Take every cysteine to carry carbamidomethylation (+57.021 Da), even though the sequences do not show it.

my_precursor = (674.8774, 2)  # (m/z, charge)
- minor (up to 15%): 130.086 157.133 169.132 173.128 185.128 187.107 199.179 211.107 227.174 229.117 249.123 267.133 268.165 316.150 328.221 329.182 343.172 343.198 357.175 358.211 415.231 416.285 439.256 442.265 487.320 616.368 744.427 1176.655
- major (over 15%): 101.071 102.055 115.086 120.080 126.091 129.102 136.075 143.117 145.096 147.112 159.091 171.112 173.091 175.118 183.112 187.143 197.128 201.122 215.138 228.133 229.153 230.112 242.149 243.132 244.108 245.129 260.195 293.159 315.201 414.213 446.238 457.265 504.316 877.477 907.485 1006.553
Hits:
- TAGLVYQEAGVLK: confident, 99%
PTMs: none
Theoretical neutral mass: 1347.7398 Da
Explained intensity: 39%
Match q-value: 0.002
Protein: Bactericidal permeability-increasing protein (BPI, P17213)
Residues: 296-308
Protein's organism: Homo sapiens
Measured neutral mass: 1347.740 Da
Order not shown by the fragments: T1-A2, G10-V11
Interpreted peaks:
101.071,imm Q
102.055,imm E
129.102,y1-18
130.086,y1-17
136.075,imm Y
145.096,a2
147.112,y1
173.091,b2
228.133,internal-AGV
230.112,b3
242.149,internal-AGL
260.195,y2
315.201,a4
343.198,b4
357.175,internal-EAGV
416.285,y4
442.265,b5
487.320,y5
616.368,y6
744.427,y7
907.485,y8
1006.553,y9
1176.655,y11

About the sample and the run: Source organism: Homo sapiens. The sample: material: dental calculus (archaeological). enzyme=trypsin. The instrument in this experiment was Q Exactive Plus; ions were fragmented by HCD.